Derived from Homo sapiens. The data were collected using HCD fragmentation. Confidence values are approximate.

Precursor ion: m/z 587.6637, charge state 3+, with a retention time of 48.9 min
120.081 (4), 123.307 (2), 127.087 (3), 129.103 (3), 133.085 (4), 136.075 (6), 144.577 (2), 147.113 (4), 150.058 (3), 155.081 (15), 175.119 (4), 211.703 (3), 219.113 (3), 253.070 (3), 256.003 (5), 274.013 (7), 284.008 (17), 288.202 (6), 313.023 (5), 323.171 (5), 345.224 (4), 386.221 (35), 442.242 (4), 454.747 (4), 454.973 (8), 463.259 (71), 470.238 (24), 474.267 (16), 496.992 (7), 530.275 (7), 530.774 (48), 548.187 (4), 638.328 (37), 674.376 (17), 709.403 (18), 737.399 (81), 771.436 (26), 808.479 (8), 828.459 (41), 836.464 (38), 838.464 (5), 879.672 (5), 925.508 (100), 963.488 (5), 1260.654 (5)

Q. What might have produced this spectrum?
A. PPQFPAVVPGPSLEVAR
Probability: 99%

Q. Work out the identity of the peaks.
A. 120.081 = immonium F | 127.087 = int(PG-CO) | 155.081 = int(PG) | 175.119 = y1 | 323.171 = b3 | 345.224 = y3 | 386.221 = y7(2+) | 442.242 = a4 | 454.747 = y9-NH3(2+) | 463.259 = y9(2+) | 470.238 = b4 | 474.267 = y4 | 638.328 = b6 | 674.376 = y6 | 709.403 = a7 | 737.399 = b7 | 771.436 = y7 | 828.459 = y8 | 836.464 = b8 | 925.508 = y9

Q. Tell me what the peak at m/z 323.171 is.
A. The signal at m/z 323.171 is annotated b3: the first 3 residues (PPQ), charge 1+.

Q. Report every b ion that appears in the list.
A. b3, b4, b6, b7 and b8.

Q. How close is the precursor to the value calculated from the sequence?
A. Referenced to the computed m/z of 587.6613, the error is +4.1 ppm.